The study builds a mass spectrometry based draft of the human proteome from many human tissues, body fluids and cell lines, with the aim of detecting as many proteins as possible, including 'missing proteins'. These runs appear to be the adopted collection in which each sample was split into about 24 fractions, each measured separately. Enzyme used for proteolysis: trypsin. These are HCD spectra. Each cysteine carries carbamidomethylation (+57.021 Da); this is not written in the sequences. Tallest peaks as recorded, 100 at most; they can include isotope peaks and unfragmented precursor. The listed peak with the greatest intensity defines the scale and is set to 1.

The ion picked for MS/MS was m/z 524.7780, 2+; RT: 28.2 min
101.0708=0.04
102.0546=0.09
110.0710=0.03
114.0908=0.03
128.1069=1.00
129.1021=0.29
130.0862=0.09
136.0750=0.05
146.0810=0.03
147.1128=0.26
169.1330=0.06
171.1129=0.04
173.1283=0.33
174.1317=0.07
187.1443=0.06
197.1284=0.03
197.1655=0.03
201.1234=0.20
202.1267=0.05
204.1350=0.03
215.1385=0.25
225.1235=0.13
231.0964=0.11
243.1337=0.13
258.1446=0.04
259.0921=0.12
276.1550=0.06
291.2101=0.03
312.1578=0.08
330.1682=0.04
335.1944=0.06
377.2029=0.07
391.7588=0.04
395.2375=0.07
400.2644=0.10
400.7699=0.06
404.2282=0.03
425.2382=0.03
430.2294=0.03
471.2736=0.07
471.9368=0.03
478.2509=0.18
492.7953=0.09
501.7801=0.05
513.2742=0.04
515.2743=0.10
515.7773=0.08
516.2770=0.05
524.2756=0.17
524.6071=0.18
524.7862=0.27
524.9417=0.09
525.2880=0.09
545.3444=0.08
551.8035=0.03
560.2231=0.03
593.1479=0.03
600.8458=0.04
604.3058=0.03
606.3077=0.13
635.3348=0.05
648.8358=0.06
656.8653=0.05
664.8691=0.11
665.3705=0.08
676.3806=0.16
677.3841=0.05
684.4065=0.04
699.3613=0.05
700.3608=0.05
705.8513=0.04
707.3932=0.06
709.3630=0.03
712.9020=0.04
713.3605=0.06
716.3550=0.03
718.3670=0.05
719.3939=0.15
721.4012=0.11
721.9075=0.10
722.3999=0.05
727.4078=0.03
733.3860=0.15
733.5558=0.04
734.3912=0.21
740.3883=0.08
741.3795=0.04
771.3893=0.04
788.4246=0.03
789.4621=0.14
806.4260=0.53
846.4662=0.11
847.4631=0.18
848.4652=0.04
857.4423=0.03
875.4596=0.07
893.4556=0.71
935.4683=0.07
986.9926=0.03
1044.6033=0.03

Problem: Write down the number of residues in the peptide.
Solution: The peptide has 9 residues.

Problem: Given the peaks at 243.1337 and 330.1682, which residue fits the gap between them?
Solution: Difference 87.0345, in line with serine (S) (residue mass 87.0320).

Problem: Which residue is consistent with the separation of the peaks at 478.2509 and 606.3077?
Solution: The spacing of 128.0568 matches glutamine (Q), whose residue mass is 128.0586.

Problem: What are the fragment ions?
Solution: y1 (147.1128) | y2 (276.1550) | y3 (377.2029) | y4 (478.2509) | y5 (606.3077) | y6 (719.3939) | y7 (806.4260) | y8 (893.4556) | b2 (243.1337) | b3 (330.1682) | y1-H2O (129.1021) | y1-NH3 (130.0862) | y2-H2O (258.1446) | b2-H2O (225.1235) | b3-H2O (312.1578) | b4-H2O (425.2382) | a1 (128.1069) | a2 (215.1385) | int SL-CO (173.1283) | int SL (201.1234) | int TE (231.0964) | int SLQT (430.2294) | Imm-Q (101.0708) | Imm-E (102.0546) | int SL-CO isotope (174.1317) | int SL isotope (202.1267)

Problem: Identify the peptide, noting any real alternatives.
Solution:
#1 [Acetyl]-ISSLQTTEK [high, 99%]

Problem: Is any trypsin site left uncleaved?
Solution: No site was missed.

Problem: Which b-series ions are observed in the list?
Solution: b2 and b3.